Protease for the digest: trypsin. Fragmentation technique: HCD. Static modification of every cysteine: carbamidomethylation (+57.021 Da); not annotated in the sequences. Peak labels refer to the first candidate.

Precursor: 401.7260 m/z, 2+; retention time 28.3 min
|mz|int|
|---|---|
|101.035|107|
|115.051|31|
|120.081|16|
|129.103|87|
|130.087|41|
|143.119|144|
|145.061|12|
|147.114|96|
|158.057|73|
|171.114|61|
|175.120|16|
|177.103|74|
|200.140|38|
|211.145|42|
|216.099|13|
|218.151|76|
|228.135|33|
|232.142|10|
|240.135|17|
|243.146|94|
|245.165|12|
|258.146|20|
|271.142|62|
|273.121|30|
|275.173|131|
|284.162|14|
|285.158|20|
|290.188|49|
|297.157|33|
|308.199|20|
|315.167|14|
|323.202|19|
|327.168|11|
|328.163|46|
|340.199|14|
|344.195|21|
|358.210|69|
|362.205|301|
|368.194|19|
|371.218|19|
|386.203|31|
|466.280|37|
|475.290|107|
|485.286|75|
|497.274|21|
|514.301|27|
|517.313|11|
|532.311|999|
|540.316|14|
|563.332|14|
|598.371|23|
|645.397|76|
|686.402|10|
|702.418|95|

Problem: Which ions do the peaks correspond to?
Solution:
101.04,b1
129.10,y1-H2O
130.09,y1-NH3
143.12,int. GL-CO
145.06,int. SG
147.11,y1
158.06,b2
171.11,int. GL
200.14,y2-H2O
216.10,int. SGA
218.15,y2
228.14,int. GLG
243.15,a3
258.15,y3-NH3
271.14,b3
275.17,y3
315.17,int. GLSG
323.20,y7²⁺
328.16,b4
344.20,y4-H2O
362.21,y4
475.29,y5
514.30,y6-H2O
532.31,y6
645.40,y7
702.42,y8

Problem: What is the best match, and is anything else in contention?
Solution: [Carbamyl]-GGLGLSGAK
How sure: 99%

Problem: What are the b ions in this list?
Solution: b1, b2, b3 and b4.